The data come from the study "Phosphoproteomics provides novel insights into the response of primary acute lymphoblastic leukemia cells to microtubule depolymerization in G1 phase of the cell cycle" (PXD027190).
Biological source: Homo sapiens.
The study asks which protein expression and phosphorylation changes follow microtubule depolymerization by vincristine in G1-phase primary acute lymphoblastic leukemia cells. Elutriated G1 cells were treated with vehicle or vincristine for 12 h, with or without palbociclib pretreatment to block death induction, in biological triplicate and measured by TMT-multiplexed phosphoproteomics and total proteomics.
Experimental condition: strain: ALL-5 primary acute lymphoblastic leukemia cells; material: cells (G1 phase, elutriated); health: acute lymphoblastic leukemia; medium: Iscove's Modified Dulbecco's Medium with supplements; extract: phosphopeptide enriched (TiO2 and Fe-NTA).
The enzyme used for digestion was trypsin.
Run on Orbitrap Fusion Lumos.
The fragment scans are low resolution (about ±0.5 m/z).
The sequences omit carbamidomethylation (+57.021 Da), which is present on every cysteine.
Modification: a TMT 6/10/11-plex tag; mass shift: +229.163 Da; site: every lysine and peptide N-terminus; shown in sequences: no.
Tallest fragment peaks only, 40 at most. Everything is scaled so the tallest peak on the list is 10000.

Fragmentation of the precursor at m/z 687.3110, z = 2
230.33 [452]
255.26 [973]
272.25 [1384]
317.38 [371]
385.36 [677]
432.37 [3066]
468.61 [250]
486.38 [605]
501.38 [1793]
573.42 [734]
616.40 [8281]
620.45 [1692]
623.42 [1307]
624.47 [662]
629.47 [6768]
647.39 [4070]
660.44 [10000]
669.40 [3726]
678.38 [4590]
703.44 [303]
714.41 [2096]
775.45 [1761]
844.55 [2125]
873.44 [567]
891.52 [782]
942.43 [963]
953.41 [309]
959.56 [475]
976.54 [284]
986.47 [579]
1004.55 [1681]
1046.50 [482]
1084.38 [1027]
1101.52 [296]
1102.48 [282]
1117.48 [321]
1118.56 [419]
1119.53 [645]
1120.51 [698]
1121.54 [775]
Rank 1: SDS[Phospho]DSSTLPR
Confidence: confident
Mods: phosphorylation on S3; Error: +0.0 ppm; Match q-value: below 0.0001; Source protein: Protein WWC3 (WWC3, Q9ULE0); Taxon: Homo sapiens; Neutral mass: 1372.607 Da; Residues the ladder does not order: P9-R10
Identified fragments: 255.26 [y(2)-NH3], 272.25 [y(2)], 317.38 [b(1)], 385.36 [y(3)], 432.37 [b(2)], 486.38 [y(4)], 501.38 [b(3)-H3PO4], 573.42 [y(5)], 616.40 [b(4)-H3PO4], 660.44 [y(6)], 678.38 [precursor-H2O²⁺], 703.44 [b(5)-H3PO4], 714.41 [b(4)], 775.45 [y(7)], 844.55 [y(8)-H3PO4], 891.52 [b(7)-H3PO4], 942.43 [y(8)], 959.56 [y(9)-H3PO4], 1004.55 [b(8)-H3PO4], 1084.38 [b(8)-H2O], 1101.52 [b(9)-H3PO4], 1102.48 [b(8)]